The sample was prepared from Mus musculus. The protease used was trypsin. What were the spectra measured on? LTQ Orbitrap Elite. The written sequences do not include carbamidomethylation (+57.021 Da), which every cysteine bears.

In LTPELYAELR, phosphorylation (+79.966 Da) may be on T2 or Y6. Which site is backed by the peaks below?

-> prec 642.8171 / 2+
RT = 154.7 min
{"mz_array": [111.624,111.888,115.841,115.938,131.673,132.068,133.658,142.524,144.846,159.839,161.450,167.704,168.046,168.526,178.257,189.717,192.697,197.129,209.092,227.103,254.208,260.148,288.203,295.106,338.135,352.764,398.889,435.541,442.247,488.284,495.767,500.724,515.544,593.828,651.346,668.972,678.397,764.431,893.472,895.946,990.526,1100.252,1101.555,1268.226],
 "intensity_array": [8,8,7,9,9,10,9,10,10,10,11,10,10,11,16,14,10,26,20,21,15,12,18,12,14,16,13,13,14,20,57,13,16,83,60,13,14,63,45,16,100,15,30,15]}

The site of modification is T2; the peptide is LT(ph)PELYAELR. y5 at 651.346, y6 at 764.431 and y8 at 990.526: consistent with T2, not with Y6.

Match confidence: 0.99
Fragment annotation:
288.203	y2
488.284	y4
651.346	y5
764.431	y6
893.472	y7
990.526	y8
495.767	y8++
295.106	b2
197.129	b2-H3PO4
593.828	p-H3PO4++
209.092	internal PE-H2O
227.103	internal PE